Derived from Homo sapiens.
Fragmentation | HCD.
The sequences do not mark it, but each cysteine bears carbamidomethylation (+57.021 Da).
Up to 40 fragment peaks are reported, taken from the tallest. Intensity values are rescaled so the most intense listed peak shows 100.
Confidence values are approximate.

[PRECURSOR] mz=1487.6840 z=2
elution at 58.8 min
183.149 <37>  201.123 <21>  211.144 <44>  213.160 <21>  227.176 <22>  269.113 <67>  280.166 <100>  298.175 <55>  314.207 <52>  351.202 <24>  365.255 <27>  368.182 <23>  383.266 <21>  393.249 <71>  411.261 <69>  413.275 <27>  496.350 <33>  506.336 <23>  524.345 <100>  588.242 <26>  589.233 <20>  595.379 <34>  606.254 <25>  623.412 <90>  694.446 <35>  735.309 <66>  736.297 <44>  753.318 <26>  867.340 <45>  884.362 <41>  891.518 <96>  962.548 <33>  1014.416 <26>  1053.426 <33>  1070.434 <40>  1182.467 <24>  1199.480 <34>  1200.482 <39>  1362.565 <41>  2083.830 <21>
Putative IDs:
- EYANQFMWEYSTNYGQAPLSLLVSY: probable, 90%
Modified residues: none; Elemental formula: C138H192N30O42S; Theoretical neutral mass: 2973.3531 Da; Error: +0.1 ppm; Intensity explained: 80%; Backbone bonds with an ion: 9 of 24; Measured neutral mass: 2973.353 Da; Order not shown by the fragments: E1-Q5, Y10-Q16, P18-L22, S24-Y25
Fragment assignments: int PLS-H2O at 280.17, int PLSLL at 524.35, y8 at 891.52, int PLSLLV at 623.41, int PLSL at 411.26, y2 at 269.11, b6-H2O at 735.31, int PLS at 298.18, int LSL at 314.21, b7-NH3 at 867.34, b6-NH3 at 736.30, int PL at 211.14, b7 at 884.36, b8 at 1070.43, b9 isotope at 1200.48, int PL-CO at 183.15, b9 at 1199.48, y9 at 962.55, b8-NH3 at 1053.43, int SLLV at 413.28, b5-H2O at 588.24, b6 at 753.32, b5 at 606.25, b9-NH3 at 1182.47, y3 at 368.18, int LL at 227.18, int LV at 213.16, int LS at 201.12, b17 at 2083.83, b5-NH3 at 589.23